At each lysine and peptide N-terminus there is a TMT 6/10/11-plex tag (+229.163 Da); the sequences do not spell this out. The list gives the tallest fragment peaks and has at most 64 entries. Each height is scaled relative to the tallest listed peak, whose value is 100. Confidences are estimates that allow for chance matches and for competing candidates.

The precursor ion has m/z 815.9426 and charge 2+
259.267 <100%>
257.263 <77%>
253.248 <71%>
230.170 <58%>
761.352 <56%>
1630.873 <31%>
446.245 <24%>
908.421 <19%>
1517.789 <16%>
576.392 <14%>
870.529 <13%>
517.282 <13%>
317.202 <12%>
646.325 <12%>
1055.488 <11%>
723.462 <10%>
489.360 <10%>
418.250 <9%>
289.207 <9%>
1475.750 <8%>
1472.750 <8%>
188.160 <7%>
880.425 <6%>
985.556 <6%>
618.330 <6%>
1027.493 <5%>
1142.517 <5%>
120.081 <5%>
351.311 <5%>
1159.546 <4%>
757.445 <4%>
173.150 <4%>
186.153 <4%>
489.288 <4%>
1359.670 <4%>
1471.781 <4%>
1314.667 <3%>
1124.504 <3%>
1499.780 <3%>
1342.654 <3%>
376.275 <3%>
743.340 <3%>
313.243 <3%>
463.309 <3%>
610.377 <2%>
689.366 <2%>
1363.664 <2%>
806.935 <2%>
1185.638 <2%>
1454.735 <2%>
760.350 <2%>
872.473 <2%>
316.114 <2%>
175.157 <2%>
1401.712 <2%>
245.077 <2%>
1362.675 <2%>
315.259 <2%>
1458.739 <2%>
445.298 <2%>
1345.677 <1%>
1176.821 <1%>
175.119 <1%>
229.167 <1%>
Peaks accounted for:
120.081 imm. F
230.170 intact tag
289.207 a1
316.114 int AED
317.202 b1
418.250 a2
446.245 b2
489.288 a3
489.360 y2
517.282 b3
576.392 y3
618.330 a4
646.325 b4
723.462 y4
743.340 b5-H2O
761.352 b5
806.935 prec-H2O^2+
870.529 y5
880.425 a6
908.421 b6
985.556 y6
1027.493 a7
1055.488 b7
1124.504 b8-H2O
1142.517 b8
1185.638 y8
1471.781 a9
1499.780 b9
1630.873 prec
Proposed peptide: SEAEDFFSKI (prob. 0.99)
Mods: only the fixed ones
Chemical formula: C69[13C]8H117N13[15N]2O23
Matched intensity: 50%
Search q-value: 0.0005
Precursor neutral mass: 1629.871 Da
Order taken from the database: none

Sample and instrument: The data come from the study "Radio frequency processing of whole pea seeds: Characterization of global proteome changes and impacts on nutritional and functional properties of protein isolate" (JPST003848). Biological source: Lathyrus oleraceus subsp. oleraceus. The sample was digested using trypsin. Acquisition instrument: Q Exactive.